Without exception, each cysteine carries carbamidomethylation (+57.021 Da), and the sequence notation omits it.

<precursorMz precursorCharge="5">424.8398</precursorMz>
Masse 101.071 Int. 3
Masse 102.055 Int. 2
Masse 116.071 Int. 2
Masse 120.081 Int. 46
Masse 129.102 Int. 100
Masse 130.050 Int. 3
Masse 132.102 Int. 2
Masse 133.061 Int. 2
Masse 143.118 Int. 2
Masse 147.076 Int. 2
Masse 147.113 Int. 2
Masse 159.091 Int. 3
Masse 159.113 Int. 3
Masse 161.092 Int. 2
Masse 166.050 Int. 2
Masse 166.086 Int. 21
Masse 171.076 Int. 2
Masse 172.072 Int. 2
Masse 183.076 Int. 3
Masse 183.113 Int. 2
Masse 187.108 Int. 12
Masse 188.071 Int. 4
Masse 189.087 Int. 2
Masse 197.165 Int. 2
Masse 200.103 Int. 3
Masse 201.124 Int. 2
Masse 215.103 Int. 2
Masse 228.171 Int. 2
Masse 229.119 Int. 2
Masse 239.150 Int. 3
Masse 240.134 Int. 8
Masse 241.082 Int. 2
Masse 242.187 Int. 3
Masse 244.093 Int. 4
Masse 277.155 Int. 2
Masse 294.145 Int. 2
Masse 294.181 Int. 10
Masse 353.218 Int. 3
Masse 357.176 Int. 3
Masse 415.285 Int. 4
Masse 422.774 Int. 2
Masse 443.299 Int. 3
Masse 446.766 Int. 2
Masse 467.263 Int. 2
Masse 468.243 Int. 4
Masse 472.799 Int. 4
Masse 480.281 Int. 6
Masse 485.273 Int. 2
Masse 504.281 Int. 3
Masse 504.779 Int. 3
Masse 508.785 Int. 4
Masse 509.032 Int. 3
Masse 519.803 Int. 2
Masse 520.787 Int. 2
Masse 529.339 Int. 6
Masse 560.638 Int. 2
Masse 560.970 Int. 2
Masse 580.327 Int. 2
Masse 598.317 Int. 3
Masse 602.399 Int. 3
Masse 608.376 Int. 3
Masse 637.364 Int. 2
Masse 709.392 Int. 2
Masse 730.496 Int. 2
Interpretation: AQKIDQLKSTDGNLKSVKF [0.99]
Modified residues: none; Chemical formula: C93H158N26O30; Calculated monoisotopic mass: 2119.1637 Da; Matched intensity: 35%; Backbone bonds with an ion: 9 of 18; Neutral mass: 2119.163 Da
Fragment annotation:
imm(Q)	101.071
imm(F)	120.081
y1	166.086
b2-NH3	183.076
b2	200.103
y2-NH3	277.155
y2	294.181
internal-IDQ	357.176
internal-KSVK	443.299
y8++	446.766
y4	480.281
internal-QKID	485.273
y9++	504.281
y9++ isotope	504.779
y15+++	560.638
y15+++ isotope	560.970
y11++	598.317
y5	608.376

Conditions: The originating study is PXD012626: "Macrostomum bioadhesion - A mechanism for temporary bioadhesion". Organism: Macrostomum lignano. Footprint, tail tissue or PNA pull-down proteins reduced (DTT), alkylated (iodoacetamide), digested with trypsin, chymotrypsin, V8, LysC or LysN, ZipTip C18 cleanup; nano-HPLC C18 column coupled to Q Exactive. Protease used: chymotrypsin. How were the spectra acquired? On Q Exactive, using HCD.